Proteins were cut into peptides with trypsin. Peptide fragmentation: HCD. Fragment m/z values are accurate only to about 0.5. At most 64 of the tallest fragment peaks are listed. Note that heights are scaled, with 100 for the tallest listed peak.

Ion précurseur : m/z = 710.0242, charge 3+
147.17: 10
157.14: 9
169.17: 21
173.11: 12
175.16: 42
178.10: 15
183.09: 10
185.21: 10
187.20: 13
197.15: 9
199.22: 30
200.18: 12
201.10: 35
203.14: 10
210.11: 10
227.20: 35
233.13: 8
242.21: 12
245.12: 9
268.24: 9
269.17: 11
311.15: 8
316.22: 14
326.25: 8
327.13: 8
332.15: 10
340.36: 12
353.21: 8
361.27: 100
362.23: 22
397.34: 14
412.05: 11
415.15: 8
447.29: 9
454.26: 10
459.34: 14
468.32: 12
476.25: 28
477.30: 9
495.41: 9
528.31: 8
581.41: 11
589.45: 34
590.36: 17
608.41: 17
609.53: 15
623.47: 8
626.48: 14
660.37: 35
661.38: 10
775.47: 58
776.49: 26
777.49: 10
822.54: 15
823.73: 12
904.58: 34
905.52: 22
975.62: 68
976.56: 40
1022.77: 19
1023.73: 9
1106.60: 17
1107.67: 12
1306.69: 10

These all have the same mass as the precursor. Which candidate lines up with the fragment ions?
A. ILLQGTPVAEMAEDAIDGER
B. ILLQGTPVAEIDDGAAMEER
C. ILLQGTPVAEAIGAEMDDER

Candidate A.

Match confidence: 0.99
Annotation: {"175.16": "y1", "361.27": "y3", "476.25": "y4", "589.45": "y5", "660.37": "y6", "775.47": "y7", "904.58": "y8", "975.62": "y9", "1106.60": "y10", "1306.69": "y12", "227.20": "b2", "340.36": "b3", "468.32": "b4", "626.48": "b6", "822.54": "b8", "1022.77": "b10", "157.14": "y1-H2O", "459.34": "y4-NH3", "608.41": "b6-H2O", "199.22": "a2", "362.23": "y3 iso1", "477.30": "y4 iso1", "590.36": "y5 iso1", "661.38": "y6 iso1", "776.49": "y7 iso1", "905.52": "y8 iso1", "976.56": "y9 iso1", "1023.73": "b10 iso1", "1107.67": "y10 iso1"}